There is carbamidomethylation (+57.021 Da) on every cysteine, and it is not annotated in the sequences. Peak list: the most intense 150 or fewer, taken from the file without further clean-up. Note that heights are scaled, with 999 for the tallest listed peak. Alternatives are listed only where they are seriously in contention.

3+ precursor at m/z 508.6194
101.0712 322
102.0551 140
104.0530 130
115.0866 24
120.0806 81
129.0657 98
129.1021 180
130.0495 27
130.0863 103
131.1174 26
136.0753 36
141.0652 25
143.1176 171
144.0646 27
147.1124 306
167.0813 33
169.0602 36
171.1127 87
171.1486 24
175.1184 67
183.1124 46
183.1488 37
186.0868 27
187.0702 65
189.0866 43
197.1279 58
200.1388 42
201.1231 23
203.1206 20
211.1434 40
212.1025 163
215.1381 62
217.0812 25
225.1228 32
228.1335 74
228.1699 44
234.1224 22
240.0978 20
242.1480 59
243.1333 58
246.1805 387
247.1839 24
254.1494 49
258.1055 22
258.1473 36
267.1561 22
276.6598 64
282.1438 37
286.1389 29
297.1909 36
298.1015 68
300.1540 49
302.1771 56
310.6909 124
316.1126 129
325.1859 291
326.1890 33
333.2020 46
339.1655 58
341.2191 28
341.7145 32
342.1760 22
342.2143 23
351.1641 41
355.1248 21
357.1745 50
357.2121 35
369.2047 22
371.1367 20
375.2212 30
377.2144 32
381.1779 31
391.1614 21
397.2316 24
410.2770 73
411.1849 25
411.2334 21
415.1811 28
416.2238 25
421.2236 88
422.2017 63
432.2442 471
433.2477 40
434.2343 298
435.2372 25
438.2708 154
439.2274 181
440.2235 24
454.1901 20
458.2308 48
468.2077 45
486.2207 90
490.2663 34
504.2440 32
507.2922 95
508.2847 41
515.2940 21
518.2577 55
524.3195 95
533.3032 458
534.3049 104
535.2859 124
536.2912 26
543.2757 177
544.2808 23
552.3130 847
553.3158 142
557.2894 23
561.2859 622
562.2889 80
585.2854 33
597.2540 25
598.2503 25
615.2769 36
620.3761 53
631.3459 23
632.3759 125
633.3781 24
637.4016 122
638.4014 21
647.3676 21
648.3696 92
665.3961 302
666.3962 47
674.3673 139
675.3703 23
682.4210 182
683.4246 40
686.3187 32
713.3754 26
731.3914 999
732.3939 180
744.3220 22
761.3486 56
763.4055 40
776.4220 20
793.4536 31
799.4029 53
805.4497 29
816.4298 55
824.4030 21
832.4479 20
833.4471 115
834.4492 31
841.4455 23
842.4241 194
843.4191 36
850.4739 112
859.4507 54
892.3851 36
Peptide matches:
1) LPNLNLQGLEGEVK | confident
Modified residues: none
Chemical formula: C67H114N18O22
Calculated monoisotopic mass: 1522.8355 Da
Mass error: +0.6 ppm
Explained intensity: 69%
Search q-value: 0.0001
Order taken from the database: L1-P2
Labelled peaks: {"147.1124": "y1", "246.1805": "y2", "375.2212": "y3", "432.2442": "y4", "561.2859": "y5", "674.3673": "y6", "731.3914": "y7", "859.4507": "y8", "211.1434": "b2", "325.1859": "b3", "438.2708": "b4", "552.3130": "b5", "665.3961": "b6", "793.4536": "b7", "850.4739": "b8", "129.1021": "y1-H2O", "130.0863": "y1-NH3", "228.1699": "y2-H2O", "357.2121": "y3-H2O", "543.2757": "y5-H2O", "713.3754": "y7-H2O", "841.4455": "y8-H2O", "842.4241": "y8-NH3", "421.2236": "y8-H2O++", "535.2859": "b5-NH3", "648.3696": "b6-NH3", "776.4220": "b7-NH3", "833.4471": "b8-NH3", "183.1488": "a2", "297.1909": "a3", "410.2770": "a4", "524.3195": "a5", "637.4016": "a6", "143.1176": "internal-GL-CO", "169.0602": "internal-EG-H2O", "171.1127": "internal-GL", "186.0868": "internal-QG", "187.0702": "internal-EG", "200.1388": "internal-NL-CO", "212.1025": "internal-PN", "215.1381": "internal-LE-CO", "225.1228": "internal-LE-H2O", "228.1335": "internal-NL", "242.1480": "internal-LQ", "243.1333": "internal-LE", "282.1438": "internal-GLE-H2O", "286.1389": "internal-GEV", "298.1015": "internal-EGE-H2O", "300.1540": "internal-GLE", "316.1126": "internal-EGE", "341.2191": "internal-LNL", "342.1760": "internal-NLN", "357.1745": "internal-GLEG", "415.1811": "internal-EGEV", "439.2274": "internal-PNLN", "101.0712": "imm Q", "102.0551": "imm E", "247.1839": "y2 13C", "326.1890": "b3 13C", "433.2477": "y4 13C", "536.2912": "b5-NH3 13C", "544.2808": "y5-H2O 13C", "553.3158": "b5 13C", "562.2889": "y5 13C", "638.4014": "a6 13C", "666.3962": "b6 13C", "675.3703": "y6 13C", "732.3939": "y7 13C", "834.4492": "b8-NH3 13C"}

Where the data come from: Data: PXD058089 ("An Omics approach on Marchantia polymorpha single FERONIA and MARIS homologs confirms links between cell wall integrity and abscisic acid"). The sample was sourced from Marchantia polymorpha. Recorded for this sample: run type: fraction series; material: thallus with rhizoids; pooled conditions: Tak-1, Tak-2, Mpfer-1, Mpmri-1; extract: strong cation exchange fractionation; fraction: SCX fraction 7. The digest was prepared with trypsin. Fragmentation: HCD; instrument: Q Exactive Plus.